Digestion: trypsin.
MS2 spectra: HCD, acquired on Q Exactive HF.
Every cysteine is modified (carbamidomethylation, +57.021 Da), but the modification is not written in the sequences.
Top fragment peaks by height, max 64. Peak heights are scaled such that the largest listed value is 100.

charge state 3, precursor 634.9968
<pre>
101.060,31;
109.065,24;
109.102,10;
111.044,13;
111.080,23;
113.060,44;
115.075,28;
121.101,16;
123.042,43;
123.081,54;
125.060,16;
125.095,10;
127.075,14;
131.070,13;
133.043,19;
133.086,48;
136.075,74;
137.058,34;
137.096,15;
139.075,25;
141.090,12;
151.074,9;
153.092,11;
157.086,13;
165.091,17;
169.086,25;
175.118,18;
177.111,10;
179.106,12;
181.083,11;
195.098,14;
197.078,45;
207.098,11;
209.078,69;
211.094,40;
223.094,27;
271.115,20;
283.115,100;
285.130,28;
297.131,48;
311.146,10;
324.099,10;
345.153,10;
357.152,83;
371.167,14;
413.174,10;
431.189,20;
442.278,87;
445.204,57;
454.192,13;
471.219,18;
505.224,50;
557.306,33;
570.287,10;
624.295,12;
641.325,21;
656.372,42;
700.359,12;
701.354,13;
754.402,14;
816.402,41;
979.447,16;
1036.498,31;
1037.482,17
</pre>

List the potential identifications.
QENVVALLGYCVDGPLR [secure]

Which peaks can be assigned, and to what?
| m/z | ion |
|---|---|
| 175.12 | y(1) +R |
| 442.28 | y(4) +GPL |
| 557.31 | y(5) +D |
| 656.37 | y(6) +V |
| 816.40 | y(7) +C |
| 471.22 | b(4) |
| 570.29 | b(5) +V |
| 641.33 | b(6) +A |
| 754.40 | b(7) +L |
| 454.19 | b(4)-NH3 |
| 624.30 | b(6)-NH3 |
| 133.04 | imm C(cam) |
| 136.08 | imm Y |

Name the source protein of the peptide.
Receptor-like cytoplasmic kinase 1 (CARK1, Q9LUT0), residues 121 to 137; it is shared, with other genes numbering 1.

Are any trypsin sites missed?
Zero.